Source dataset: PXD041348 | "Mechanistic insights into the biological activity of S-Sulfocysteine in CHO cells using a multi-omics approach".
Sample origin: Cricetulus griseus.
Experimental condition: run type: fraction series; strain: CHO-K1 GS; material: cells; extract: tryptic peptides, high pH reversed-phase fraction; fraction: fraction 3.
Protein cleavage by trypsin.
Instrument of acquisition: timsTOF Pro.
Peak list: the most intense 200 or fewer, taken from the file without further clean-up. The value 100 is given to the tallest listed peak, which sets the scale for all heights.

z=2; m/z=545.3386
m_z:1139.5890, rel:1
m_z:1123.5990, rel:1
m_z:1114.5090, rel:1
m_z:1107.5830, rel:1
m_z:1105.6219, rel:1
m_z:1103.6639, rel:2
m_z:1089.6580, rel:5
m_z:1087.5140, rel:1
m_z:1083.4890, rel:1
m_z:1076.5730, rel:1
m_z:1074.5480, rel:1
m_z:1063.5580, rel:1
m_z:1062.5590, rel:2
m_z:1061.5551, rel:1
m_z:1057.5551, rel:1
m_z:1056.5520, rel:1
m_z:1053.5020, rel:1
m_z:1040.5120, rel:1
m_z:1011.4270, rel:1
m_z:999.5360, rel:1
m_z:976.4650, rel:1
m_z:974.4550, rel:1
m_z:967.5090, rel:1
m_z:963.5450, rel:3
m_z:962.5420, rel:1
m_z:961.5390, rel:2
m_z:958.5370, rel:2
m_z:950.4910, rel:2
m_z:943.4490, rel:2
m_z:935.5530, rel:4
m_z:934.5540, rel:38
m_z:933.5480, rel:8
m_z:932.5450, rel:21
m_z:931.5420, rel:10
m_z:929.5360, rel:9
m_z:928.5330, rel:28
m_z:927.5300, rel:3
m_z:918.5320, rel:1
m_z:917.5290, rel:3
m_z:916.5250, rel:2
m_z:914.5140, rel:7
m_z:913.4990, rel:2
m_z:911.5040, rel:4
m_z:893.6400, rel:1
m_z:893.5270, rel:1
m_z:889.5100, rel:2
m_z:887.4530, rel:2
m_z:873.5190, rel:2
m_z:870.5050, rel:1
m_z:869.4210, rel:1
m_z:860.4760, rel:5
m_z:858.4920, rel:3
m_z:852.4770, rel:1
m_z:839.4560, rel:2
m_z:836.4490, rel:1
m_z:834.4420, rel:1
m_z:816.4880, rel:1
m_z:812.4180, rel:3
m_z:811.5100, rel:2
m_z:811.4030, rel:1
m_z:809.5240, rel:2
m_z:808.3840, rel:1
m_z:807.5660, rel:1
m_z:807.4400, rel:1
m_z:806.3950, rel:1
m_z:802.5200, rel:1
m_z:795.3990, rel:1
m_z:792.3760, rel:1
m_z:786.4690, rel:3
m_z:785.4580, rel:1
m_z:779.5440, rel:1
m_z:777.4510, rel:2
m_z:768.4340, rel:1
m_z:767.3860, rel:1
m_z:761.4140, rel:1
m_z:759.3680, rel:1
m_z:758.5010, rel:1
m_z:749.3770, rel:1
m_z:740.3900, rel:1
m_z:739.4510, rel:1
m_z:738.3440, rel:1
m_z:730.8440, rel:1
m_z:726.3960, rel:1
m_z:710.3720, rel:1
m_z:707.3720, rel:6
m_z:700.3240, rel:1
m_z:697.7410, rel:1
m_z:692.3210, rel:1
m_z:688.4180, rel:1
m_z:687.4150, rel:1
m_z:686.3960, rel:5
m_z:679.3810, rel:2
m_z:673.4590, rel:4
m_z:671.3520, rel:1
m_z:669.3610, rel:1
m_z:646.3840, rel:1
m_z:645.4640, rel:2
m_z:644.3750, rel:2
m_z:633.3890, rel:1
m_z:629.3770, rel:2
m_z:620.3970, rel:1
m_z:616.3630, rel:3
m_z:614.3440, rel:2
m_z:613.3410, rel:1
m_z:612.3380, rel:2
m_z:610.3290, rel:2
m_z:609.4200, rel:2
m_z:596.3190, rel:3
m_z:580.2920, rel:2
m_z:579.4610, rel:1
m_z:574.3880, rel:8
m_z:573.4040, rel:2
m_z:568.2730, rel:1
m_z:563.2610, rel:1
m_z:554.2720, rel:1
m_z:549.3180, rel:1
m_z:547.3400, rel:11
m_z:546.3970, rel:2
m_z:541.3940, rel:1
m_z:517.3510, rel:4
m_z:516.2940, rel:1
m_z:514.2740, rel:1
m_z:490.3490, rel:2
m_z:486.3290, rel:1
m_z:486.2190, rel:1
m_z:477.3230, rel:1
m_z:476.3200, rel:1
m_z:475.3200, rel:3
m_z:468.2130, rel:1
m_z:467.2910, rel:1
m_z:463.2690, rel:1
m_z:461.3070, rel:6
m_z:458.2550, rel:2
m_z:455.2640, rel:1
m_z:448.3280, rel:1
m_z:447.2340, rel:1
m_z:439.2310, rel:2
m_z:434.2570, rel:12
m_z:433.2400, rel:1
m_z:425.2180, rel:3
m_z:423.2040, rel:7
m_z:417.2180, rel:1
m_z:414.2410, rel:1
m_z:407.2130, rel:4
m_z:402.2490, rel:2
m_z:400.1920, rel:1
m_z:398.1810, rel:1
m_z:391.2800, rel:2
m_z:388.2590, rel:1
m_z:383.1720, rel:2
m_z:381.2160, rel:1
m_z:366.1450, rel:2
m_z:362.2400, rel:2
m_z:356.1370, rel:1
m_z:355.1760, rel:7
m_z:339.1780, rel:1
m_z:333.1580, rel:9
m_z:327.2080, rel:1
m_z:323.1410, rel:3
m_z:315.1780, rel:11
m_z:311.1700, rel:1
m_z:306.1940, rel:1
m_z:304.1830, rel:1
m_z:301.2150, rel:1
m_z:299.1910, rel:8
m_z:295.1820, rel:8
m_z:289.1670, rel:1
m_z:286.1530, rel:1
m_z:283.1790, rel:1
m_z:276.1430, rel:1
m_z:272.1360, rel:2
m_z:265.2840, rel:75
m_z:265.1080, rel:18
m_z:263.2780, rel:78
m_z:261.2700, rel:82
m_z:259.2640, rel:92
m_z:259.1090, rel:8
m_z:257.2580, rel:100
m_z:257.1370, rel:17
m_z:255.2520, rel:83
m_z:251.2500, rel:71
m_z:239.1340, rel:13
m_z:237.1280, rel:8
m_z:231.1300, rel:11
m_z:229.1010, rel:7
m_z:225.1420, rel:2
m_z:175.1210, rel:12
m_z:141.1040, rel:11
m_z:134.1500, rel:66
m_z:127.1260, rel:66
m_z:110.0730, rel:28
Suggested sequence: (tmtpro)-VGLVQNR [0.90]
Mods: a TMTpro tag on the N-terminus | Calculated monoisotopic mass: 1088.6627 Da | Intensity explained: 14% | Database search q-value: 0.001 | Protein: Beta-ureidopropionase (Upb1, A0A9J7F841) | Observed mass: 1088.663 Da
Fragment ions: 175.1210 y1 | 289.1670 y2 | 417.2180 y3 | 516.2940 y4 | 629.3770 y5 | 686.3960 y6 | 461.3070 b2 | 574.3880 b3 | 673.4590 b4 | 272.1360 y2-NH3 | 400.1920 y3-NH3 | 645.4640 a4 | 127.1260 reporter ion | 134.1500 reporter ion